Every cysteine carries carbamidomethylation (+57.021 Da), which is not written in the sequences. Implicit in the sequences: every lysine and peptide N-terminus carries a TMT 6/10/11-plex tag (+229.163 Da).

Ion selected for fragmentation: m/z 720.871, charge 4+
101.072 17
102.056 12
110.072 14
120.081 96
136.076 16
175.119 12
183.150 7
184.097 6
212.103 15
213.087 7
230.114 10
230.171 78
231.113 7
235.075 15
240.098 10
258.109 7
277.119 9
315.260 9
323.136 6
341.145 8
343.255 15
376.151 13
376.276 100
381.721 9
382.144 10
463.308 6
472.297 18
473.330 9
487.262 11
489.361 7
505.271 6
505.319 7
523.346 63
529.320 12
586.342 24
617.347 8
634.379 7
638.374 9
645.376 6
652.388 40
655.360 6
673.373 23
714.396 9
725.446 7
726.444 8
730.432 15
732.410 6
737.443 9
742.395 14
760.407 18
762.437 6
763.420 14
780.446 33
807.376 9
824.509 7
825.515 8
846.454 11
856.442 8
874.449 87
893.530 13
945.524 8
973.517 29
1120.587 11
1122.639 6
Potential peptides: {"IEGGSSNVFSM(+15.99)FEQTQIQEFK": "confident"}
Mods: oxidation on M11
Matched intensity: 79%
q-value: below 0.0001
Measured neutral mass: 2879.455 Da
Fragment annotation:
mz,ion
101.072,imm(Q)
102.056,imm(E)
120.081,imm(F)
212.103,int QT-18
230.114,int QT
230.171,cleaved tag
235.075,int SM(+15.99)
240.098,int EQ-18
258.109,int EQ
277.119,int FE
315.260,a_1
343.255,b_1
376.276,y_1
381.721,y_4-18^2
382.144,int FSM(+15.99)
472.297,b_2
523.346,y_2
529.320,b_3
586.342,b_4
634.379,y_3-18
645.376,a_5
652.388,y_3
655.360,b_5-18
673.373,b_5
732.410,a_6
742.395,b_6-18
760.407,b_6
762.437,y_4-18
763.420,y_4-17
780.446,y_4
846.454,a_7
856.442,b_7-18
874.449,b_7
893.530,y_5
945.524,a_8
973.517,b_8
1120.587,b_9
1122.639,y_7

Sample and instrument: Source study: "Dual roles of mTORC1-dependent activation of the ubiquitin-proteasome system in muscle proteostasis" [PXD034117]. Biological source: Mus musculus. Sample conditions: material: skeletal muscle. Protein cleavage by trypsin. Spectra were acquired on Q Exactive HF.